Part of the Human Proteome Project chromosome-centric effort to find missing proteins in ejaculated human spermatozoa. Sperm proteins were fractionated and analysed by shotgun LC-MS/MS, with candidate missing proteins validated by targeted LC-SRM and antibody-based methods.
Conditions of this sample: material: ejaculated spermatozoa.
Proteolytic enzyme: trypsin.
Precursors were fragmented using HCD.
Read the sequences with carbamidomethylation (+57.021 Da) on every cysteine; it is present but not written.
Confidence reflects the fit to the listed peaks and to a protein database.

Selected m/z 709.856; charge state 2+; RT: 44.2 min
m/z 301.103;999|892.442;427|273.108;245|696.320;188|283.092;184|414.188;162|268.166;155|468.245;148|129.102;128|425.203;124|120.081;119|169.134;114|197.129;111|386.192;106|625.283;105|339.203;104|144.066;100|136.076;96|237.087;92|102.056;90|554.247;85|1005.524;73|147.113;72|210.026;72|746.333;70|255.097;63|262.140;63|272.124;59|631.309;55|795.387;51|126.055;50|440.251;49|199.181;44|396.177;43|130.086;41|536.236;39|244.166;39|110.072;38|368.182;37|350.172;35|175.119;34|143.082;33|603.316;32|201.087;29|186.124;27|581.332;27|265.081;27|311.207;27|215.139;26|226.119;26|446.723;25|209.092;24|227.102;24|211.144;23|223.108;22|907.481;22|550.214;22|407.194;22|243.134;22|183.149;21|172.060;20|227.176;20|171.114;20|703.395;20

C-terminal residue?
Lysine (K)

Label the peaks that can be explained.
147.113 is y1 | 262.140 is y2 | 425.203 is y3 | 554.247 is y4 | 625.283 is y5 | 696.320 is y6 | 795.387 is y7 | 892.442 is y8 | 446.723 is y8++ | 1005.524 is y9 | 172.060 is b1 | 301.103 is b2 | 414.188 is b3 | 129.102 is y1-H2O | 130.086 is y1-NH3 | 407.194 is y3-H2O | 536.236 is y4-H2O | 283.092 is b2-H2O | 396.177 is b3-H2O | 144.066 is a1 | 273.108 is a2 | 386.192 is a3 | 143.082 is internal AA | 169.134 is internal PV-CO | 171.114 is internal VA | 183.149 is internal IP-CO | 197.129 is internal PV | 199.181 is internal II-CO | 201.087 is internal AE | 211.144 is internal IP | 215.139 is internal EI-CO | 227.176 is internal II | 243.134 is internal EI | 268.166 is internal PVA | 272.124 is internal AAE | 339.203 is internal PVAA | 468.245 is internal PVAAE | 631.309 is internal PVAAEY | 102.056 is immonium E | 136.076 is immonium Y

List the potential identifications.
[Acetyl]-EEIIPVAAEYDK, 0.99

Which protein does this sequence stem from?
Medium-chain specific acyl-CoA dehydrogenase, mitochondrial (ACADM, P11310), residues 58 to 69.